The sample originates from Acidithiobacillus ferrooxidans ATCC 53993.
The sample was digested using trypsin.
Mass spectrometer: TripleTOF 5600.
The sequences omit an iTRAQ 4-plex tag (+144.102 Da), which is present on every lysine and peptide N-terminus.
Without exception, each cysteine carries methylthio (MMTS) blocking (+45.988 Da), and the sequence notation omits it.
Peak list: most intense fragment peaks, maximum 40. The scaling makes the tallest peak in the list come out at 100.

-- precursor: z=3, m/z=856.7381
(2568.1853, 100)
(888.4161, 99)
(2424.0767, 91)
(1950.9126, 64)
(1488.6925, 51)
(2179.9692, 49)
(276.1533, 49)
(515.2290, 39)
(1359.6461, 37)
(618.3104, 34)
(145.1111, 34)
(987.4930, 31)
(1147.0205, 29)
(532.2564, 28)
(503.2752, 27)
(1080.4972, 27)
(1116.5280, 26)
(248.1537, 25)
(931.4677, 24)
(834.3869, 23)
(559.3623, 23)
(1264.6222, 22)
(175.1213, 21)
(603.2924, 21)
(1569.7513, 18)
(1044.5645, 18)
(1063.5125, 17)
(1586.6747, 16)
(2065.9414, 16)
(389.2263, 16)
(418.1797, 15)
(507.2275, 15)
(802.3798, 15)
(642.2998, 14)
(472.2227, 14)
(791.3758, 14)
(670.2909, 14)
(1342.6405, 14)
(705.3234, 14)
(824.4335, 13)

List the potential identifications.
  MINDSFLDESREVPSTAPMER: 0.99

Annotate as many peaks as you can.
175.12 y(1), 532.26 y(4), 603.29 y(5), 791.38 y(7), 888.42 y(8), 987.49 y(9), 1116.53 y(10), 1359.65 y(12), 1488.69 y(13), 802.38 y(14)^2+, 1950.91 y(17), 2065.94 y(18), 2179.97 y(19), 1147.02 y(20)^2+, 276.15 b(1), 389.23 b(2), 503.28 b(3), 618.31 b(4), 705.32 b(5), 1080.50 b(8), 418.18 y(3)-NH3, 515.23 y(4)-NH3, 1342.64 y(12)-NH3, 834.39 b(6)-H2O, 248.15 a(1)

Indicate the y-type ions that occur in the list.
y1, y4, y5, y7, y8, y9, y10, y12, y13, y14, y17, y18, y19 and y20.

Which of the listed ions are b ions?
b1, b2, b3, b4, b5 and b8.

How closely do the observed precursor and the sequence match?
From the calculated m/z, 856.7445, an error of -7.5 ppm follows.